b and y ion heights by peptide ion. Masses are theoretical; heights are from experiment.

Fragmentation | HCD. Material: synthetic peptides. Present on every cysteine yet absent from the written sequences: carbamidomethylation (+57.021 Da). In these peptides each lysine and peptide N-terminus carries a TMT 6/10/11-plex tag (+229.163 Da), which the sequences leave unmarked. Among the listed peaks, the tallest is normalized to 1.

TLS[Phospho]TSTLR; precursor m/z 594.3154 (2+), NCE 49
1) 175.119 [1.000] (y1)
2) 288.203 [0.150] (y2)
3) 331.218 [0.370] (b1)
4) 389.251 [0.040] (y3)
5) 444.302 [0.150] (b2)
6) 476.283 [0.060] (y4)
7) 577.330 [0.060] (y5)

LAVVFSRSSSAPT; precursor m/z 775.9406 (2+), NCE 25
1) 217.118 [1.000] (y2)
2) 288.155 [0.090] (y3)
3) 343.254 [0.740] (b1)
4) 375.187 [0.010] (y4)
5) 414.291 [0.540] (b2)
6) 462.219 [0.010] (y5)
7) 501.819 [0.200] (b7^2+)
8) 513.360 [0.530] (b3)
9) 545.335 [0.080] (b8^2+)
10) 549.251 [0.020] (y6)
11) 588.851 [0.080] (b9^2+)
12) 612.428 [0.290] (b4)
13) 632.367 [0.180] (b10^2+)
14) 667.885 [1.000] (b11^2+)
15) 705.353 [0.040] (y7)
16) 716.411 [0.240] (b12^2+)
17) 759.497 [0.100] (b5)
18) 792.385 [0.090] (y8)
19) 846.529 [0.020] (b6)
20) 939.453 [0.160] (y9)
21) 1002.630 [0.020] (b7)
22) 1038.521 [0.190] (y10)
23) 1137.590 [0.130] (y11)
24) 1176.694 [0.010] (b9)
25) 1208.627 [0.260] (y12)
26) 1263.726 [0.020] (b10)
27) 1334.763 [0.140] (b11)

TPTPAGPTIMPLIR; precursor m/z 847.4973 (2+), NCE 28
1) 175.119 [0.150] (y1)
2) 331.218 [1.000] (b1)
3) 498.340 [0.050] (y4)
4) 529.318 [0.210] (b3)
5) 583.342 [0.200] (y11^2+)
6) 629.380 [0.030] (y5)
7) 682.392 [0.150] (y13^2+)
8) 697.408 [0.050] (b5)
9) 754.430 [0.050] (b6)
10) 940.565 [0.060] (y8)
11) 997.586 [0.080] (y9)
12) 1065.614 [0.050] (b9)
13) 1068.623 [0.020] (y10)
14) 1165.676 [0.270] (y11)
15) 1196.655 [0.120] (b10)
16) 1363.777 [0.830] (y13)
17) 1519.876 [0.050] (b13)

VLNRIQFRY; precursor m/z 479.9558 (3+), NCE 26
1) 182.081 [0.221] (y1)
2) 329.239 [0.295] (b1)
3) 338.182 [0.063] (y2)
4) 356.737 [0.505] (b4^2+)
5) 413.279 [0.168] (b5^2+)
6) 441.751 [0.074] (y6^2+)
7) 442.323 [0.379] (b2)
8) 477.308 [0.663] (b6^2+)
9) 485.251 [0.463] (y3)
10) 550.843 [0.337] (b7^2+)
11) 555.314 [0.337] (y8^2+)
12) 556.366 [0.158] (b3)
13) 613.309 [1.000] (y4)
14) 726.393 [0.621] (y5)

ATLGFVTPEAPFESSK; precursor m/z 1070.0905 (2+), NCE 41
1) 301.207 [0.460] (b1)
2) 376.276 [0.260] (y1)
3) 402.255 [0.740] (b2)
4) 463.308 [0.250] (y2)
5) 515.339 [0.380] (b3)
6) 550.340 [0.450] (y3)
7) 572.361 [1.000] (b4)
8) 679.382 [0.180] (y4)
9) 719.429 [0.920] (b5)
10) 818.497 [0.430] (b6)
11) 826.451 [0.070] (y5)
12) 919.545 [0.250] (b7)
13) 923.504 [0.630] (y6)
14) 994.541 [0.200] (y7)
15) 1123.583 [0.040] (y8)
16) 1145.640 [0.090] (b9)
17) 1216.677 [0.040] (b10)
18) 1220.636 [0.300] (y9)
19) 1321.684 [0.080] (y10)
20) 1420.752 [0.030] (y11)
21) 1624.842 [0.010] (y13)

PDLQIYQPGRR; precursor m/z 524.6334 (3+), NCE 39
1) 175.119 [0.640] (y1)
2) 243.151 [0.250] (y4^2+)
3) 307.180 [0.040] (y5^2+)
4) 331.220 [0.020] (y2)
5) 388.242 [0.030] (y3)
6) 388.712 [0.120] (y6^2+)
7) 442.250 [0.770] (b2)
8) 445.254 [0.060] (y7^2+)
9) 485.294 [0.540] (y4)
10) 509.283 [0.040] (y8^2+)
11) 555.334 [0.520] (b3)
12) 565.825 [0.460] (y9^2+)
13) 613.353 [0.130] (y5)
14) 623.339 [0.030] (y10^2+)
15) 683.393 [1.000] (b4)
16) 699.391 [0.140] (b10^2+)
17) 776.416 [0.110] (y6)
18) 796.477 [0.390] (b5)
19) 889.500 [0.050] (y7)
20) 959.540 [0.090] (b6)
21) 1017.559 [0.020] (y8)
22) 1087.599 [0.020] (b7)